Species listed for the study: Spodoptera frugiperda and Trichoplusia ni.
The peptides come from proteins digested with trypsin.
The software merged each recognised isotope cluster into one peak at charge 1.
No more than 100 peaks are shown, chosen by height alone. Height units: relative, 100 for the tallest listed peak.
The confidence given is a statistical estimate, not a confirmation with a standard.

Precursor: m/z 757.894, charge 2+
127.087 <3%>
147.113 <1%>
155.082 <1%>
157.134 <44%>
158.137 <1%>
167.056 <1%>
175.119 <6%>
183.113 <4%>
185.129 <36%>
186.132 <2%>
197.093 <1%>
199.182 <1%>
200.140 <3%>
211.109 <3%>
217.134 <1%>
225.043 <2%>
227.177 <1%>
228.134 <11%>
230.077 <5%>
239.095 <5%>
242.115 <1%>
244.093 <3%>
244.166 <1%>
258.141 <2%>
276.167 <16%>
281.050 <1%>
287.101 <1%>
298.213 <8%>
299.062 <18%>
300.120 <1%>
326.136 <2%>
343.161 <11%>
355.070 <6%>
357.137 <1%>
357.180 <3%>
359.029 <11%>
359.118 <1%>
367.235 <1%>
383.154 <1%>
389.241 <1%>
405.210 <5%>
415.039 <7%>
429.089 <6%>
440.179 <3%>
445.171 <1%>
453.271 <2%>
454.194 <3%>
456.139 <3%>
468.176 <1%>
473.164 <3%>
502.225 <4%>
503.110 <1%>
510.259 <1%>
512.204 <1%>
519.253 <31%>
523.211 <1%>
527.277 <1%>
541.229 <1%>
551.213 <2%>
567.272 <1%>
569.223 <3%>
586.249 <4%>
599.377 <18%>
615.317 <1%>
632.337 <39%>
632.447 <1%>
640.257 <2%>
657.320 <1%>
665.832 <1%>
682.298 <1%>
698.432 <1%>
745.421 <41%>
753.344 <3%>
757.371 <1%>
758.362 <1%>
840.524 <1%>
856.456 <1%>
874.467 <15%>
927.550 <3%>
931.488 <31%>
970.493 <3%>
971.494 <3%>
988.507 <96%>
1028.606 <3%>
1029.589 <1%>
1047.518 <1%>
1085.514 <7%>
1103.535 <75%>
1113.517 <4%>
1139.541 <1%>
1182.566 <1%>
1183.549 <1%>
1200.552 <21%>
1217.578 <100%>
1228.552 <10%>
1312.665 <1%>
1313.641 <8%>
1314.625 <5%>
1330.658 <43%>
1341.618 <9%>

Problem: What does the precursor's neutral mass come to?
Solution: 1513.773 Da, obtained as 2 × (m/z − 1.00728).

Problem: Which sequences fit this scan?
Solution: AILNDGGEIINETR
How sure: high

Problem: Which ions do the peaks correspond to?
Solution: 157.134 a2+ | 158.137 a2+ iso1 | 175.119 y1+ | 185.129 b2+ | 186.132 b2+ iso1 | 199.182 internal IL-CO | 200.140 internal LN-CO | 227.177 internal IL | 228.134 internal LN | 230.077 internal ND | 244.093 internal NE | 276.167 y2+ | 287.101 internal NDG | 298.213 b3+ | 343.161 internal LND | 357.180 internal INE | 359.118 internal DGGE | 405.210 y3+ | 502.225 y4-NH3+ | 510.259 b5-NH3+ | 519.253 y4+ | 567.272 b6-NH3+ | 632.337 y5+ | 657.320 y12-NH3++ | 665.832 y12++ | 745.421 y6+ | 753.344 b8-NH3+ | 856.456 y7-H2O+ | 874.467 y7+ | 931.488 y8+ | 970.493 y9-H2O+ | 971.494 y9-H2O+ iso1 | 988.507 y9+ | 1085.514 y10-H2O+ | 1103.535 y10+ | 1200.552 y11-NH3+ | 1217.578 y11+ | 1313.641 y12-NH3+ | 1330.658 y12+

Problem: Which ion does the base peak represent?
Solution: mz=1217.578; ion=y11+; description=the last 11 residues (NDGGEIINETR), charge 1+

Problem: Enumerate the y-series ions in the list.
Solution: y1, y2, y3, y4, y5, y6, y7, y8, y9, y10, y11 and y12.